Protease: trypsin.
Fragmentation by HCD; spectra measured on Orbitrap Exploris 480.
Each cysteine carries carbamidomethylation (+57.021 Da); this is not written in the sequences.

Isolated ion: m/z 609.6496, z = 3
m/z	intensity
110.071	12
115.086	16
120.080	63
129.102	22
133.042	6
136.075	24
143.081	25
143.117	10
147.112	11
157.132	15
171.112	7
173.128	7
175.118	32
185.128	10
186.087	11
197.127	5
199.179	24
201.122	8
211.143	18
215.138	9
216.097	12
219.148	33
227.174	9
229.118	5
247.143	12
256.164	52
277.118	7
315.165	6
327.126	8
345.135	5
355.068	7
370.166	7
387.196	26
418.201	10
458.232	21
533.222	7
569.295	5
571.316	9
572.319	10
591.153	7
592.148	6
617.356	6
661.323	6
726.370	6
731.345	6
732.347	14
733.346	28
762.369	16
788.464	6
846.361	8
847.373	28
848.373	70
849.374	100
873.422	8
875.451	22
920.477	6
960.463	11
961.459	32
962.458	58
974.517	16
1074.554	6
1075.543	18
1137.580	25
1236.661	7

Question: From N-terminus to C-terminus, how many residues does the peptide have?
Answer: A total of 16 residues.

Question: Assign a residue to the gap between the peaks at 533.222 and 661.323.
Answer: gap=128.101; residue=lysine (K); residue mass=128.095

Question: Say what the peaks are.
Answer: 175.118 (y1), 418.201 (y4), 533.222 (y5), 661.323 (y6), 762.369 (y7), 875.451 (y8), 974.517 (y9), 1137.580 (y10), 569.295 (y10^2), 1236.661 (y11), 726.370 (y13^2), 247.143 (b2), 219.148 (a2), 315.165 (int. SQV), 120.080 (immonium F), 136.075 (immonium Y)

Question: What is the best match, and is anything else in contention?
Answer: {"VFESQVYVLTKDEGGR": "secure"}